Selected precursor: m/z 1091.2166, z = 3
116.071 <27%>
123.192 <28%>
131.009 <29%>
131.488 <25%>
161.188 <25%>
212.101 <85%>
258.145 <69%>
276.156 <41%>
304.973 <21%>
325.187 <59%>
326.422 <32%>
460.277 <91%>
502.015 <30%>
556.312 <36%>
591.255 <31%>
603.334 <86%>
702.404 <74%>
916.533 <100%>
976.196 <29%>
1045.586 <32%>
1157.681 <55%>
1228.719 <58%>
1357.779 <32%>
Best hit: no peptide assigned
Observed mass: 3270.628 Da

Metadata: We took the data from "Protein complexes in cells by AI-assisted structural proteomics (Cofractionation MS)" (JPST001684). The sample originates from Bacillus subtilis subsp. subtilis str. 168. Sample conditions: strain: 168. The digestion used trypsin. MS instrument: Q Exactive.